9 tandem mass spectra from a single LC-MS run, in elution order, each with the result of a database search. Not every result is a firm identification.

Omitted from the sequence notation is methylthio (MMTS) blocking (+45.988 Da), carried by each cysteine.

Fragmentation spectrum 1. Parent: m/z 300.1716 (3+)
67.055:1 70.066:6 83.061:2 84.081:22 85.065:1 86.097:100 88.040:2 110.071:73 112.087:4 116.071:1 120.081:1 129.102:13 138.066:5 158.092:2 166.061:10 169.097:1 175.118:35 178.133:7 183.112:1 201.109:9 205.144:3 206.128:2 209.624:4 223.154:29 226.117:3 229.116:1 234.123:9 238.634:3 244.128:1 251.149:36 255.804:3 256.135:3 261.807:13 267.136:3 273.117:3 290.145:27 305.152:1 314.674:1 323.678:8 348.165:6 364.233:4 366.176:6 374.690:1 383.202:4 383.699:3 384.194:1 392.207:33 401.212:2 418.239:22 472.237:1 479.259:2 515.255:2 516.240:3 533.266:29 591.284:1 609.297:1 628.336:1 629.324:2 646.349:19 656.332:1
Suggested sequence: LHLDKDR picked at isotope +2 (prob. 99%)
What each peak is: 175.118: y1, 290.145: y2, 418.239: y3, 209.624: y3^2, 533.266: y4, 267.136: y4^2, 646.349: y5, 323.678: y5^2, 392.207: y6^2, 261.807: y6^3, 251.149: b2, 364.233: b3, 479.259: b4, 158.092: y1-17, 273.117: y2-17, 401.212: y3-17, 201.109: y3-17^2, 515.255: y4-18, 516.240: y4-17, 628.336: y5-18, 629.324: y5-17, 314.674: y5-18^2, 383.202: y6-18^2, 383.699: y6-17^2, 223.154: a2, 229.116: int. LD, 244.128: int. DK, 366.176: int. HLD, 472.237: int. LDKD, 84.081: imm(K-17), 86.097: imm(L/I), 88.040: imm(D), 110.071: imm(H), 112.087: imm(R-17)

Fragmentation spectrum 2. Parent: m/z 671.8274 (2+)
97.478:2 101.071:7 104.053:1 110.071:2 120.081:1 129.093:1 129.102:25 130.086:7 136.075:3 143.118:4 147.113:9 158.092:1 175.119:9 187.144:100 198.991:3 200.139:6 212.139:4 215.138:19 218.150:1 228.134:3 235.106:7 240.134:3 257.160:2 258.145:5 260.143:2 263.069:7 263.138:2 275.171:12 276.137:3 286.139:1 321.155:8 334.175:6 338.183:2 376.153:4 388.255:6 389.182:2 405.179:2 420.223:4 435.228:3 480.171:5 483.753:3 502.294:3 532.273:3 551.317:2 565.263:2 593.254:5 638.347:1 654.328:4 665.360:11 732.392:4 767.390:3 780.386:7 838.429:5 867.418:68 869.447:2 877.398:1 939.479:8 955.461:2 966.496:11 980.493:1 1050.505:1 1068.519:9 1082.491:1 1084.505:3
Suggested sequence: M(+15.99)DLPHNALTGEK picked at isotope +1 (prob. 70%)
What each peak is: 147.113: y1, 732.392: y7, 869.447: y8, 435.228: y8^2, 966.496: y9, 483.753: y9^2, 263.069: b2, 376.153: b3, 129.102: y1-18, 130.086: y1-17, 258.145: y2-18, 104.053: imm(M), 110.071: imm(H)

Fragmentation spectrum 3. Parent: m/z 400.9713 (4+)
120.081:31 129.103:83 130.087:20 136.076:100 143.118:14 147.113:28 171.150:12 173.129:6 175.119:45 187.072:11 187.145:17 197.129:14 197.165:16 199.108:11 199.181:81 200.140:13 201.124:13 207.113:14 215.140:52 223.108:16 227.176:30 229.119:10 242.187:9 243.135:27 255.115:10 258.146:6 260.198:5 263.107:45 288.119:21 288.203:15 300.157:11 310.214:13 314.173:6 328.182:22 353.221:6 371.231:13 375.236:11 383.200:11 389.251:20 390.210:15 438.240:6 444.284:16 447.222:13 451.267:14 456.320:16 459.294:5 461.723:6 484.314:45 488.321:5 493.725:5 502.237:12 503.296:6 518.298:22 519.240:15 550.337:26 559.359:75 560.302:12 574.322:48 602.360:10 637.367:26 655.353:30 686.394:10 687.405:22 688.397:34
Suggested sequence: KLELINSM(+15.99)HETIR picked at isotope +1 (prob. 99%)
What each peak is: 175.119: y1, 288.203: y2, 389.251: y3, 518.298: y4, 655.353: y5, 328.182: y5^2, 502.237: y8^2, 242.187: b2, 371.231: b3, 484.314: b4, 493.725: y8-17^2, 353.221: b3-18, 456.320: a4

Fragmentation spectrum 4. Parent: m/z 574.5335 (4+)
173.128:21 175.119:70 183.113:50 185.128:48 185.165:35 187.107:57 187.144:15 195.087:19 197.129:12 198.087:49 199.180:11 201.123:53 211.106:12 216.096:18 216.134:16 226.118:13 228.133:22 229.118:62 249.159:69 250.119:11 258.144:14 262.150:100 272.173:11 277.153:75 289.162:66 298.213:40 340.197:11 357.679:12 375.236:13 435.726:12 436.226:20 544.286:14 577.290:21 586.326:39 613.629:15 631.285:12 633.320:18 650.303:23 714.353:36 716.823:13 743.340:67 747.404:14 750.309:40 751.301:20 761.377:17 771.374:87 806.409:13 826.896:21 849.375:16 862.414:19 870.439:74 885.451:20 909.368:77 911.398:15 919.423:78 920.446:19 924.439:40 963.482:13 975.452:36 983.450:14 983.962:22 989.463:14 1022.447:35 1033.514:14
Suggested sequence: LDVQNAEAERDKYQEESLR picked at isotope +2 (prob. 98%)
What each peak is: 175.119: y1, 375.236: y3, 633.320: y5, 761.377: y6, 924.439: y7, 826.896: y13^2, 862.414: y14^2, 229.118: b2, 211.106: b2-18, 201.123: a2

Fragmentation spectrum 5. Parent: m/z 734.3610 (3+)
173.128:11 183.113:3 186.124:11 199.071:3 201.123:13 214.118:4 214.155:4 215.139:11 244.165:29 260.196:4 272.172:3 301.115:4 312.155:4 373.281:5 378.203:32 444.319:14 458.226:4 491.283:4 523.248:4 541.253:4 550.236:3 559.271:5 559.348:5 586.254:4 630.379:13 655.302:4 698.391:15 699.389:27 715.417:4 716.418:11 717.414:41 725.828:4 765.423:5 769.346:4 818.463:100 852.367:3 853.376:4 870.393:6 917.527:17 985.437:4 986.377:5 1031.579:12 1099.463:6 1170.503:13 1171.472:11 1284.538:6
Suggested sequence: ISESTHNTN(+0.98)NANVTSADALIK (prob. 70%) or ISESTHNTNN(+0.98)ANVTSADALIK (prob. 25%)
The doubt is over which residue is modified.
What each peak is for the leading candidate: 260.196: y2, 373.281: y3, 444.319: y4, 559.348: y5, 630.379: y6, 717.414: y7, 818.463: y8, 917.527: y9, 1031.579: y10, 201.123: b2, 655.302: b6, 769.346: b7, 870.393: b8, 1099.463: b10, 550.236: b10^2, 1170.503: b11, 1284.538: b12, 183.113: b2-18, 312.155: b3-18, 853.376: b8-17, 173.128: a2, 186.124: int. NV-28, 214.118: int. NV, 301.115: int. N(+0.98)NA

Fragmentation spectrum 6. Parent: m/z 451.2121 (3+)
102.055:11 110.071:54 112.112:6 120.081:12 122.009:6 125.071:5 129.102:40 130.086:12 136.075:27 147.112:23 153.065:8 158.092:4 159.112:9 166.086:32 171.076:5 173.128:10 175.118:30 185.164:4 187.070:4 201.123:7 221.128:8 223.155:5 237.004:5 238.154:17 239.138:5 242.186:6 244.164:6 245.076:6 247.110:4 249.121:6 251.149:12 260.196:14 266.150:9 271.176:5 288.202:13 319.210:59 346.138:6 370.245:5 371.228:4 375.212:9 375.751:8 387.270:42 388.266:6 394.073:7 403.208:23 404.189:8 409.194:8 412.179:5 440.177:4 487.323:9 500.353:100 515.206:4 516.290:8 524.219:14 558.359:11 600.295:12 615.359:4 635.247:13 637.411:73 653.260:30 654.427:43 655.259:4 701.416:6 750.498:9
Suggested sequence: LKGEN(+0.98)GVEDCLK (prob. 85%)
What each peak is: 147.112: y1, 260.196: y2, 409.194: y3, 524.219: y4, 653.260: y5, 242.186: b2, 600.295: b6, 129.102: y1-18, 130.086: y1-17, 635.247: y5-18, 102.055: imm(E)

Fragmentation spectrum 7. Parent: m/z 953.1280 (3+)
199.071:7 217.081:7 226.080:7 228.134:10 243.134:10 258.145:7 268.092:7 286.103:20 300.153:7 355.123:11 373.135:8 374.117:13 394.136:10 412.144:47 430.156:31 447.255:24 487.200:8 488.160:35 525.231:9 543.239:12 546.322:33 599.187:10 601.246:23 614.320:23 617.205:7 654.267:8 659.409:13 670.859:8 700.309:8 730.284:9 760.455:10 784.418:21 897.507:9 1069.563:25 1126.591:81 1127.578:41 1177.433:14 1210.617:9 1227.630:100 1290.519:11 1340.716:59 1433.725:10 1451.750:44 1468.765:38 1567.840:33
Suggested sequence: ESSSGLENDEEIVQLTGN(+0.98)GHTIVNSVK (prob. 95%)
What each peak is: 447.255: y4, 546.322: y5, 659.409: y6, 760.455: y7, 897.507: y8, 1069.563: y10, 1126.591: y11, 1227.630: y12, 614.320: y12^2, 1340.716: y13, 670.859: y13^2, 1468.765: y14, 1567.840: y15, 784.418: y15^2, 217.081: b2, 1177.433: b11, 1290.519: b12, 1210.617: y12-17, 1451.750: y14-17, 199.071: b2-18, 286.103: b3-18, 373.135: b4-18, 430.156: b5-18, 543.239: b6-18, 228.134: int. VQ, 243.134: int. LE, 258.145: int. SGL, 300.153: int. GLE, 374.117: int. DEE, 487.200: int. DEEI, 488.160: int. ENDE

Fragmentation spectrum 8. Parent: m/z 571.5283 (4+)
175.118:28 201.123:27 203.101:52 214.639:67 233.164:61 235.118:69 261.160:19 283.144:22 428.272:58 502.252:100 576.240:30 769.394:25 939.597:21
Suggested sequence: IFTSYFEYIDPHPEDPRR picked at isotope +1 (prob. 80%)
What each peak is: 175.118: y1, 428.272: y3, 214.639: y3^2, 769.394: y6, 502.252: y8^2, 261.160: b2, 233.164: a2, 235.118: int. PH, 576.240: int. PHPED

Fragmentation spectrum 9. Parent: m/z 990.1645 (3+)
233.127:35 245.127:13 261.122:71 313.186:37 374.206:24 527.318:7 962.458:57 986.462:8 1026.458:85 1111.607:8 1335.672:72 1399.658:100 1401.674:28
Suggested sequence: ALQLTQQTNIENTIPYIPYVGM(+15.99)SSNR picked at isotope +1 (prob. 25%) or ALQLTQQTNIEN(+0.98)TIPYIPYVGM(+15.99)SSNR (prob. 25%)
A deamidated peptide is hard to tell from a heavier isotope of the unmodified one.
What each peak is for the leading candidate: 1026.458: y9, 1399.658: y12, 313.186: b3, 527.318: b5, 1111.607: b10, 1335.672: y12-64, 233.127: int. PY-28, 261.122: int. PY, 374.206: int. IPY

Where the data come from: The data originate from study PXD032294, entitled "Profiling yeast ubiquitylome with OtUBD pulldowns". Species of origin: Saccharomyces cerevisiae. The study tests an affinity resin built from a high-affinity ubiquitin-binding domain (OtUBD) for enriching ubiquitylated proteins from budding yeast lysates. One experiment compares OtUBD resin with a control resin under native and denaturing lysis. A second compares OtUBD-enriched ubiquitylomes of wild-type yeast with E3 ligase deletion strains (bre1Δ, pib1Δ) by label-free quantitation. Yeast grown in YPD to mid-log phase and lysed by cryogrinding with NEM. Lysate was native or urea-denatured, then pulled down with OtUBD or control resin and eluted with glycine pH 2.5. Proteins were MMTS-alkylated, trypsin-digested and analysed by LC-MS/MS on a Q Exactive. Recorded for this sample: material: whole cell lysate, affinity pulldown eluate; medium: YPD; time: mid-exponential phase. Digestion of the proteins employed trypsin. The measurements were made on Q Exactive.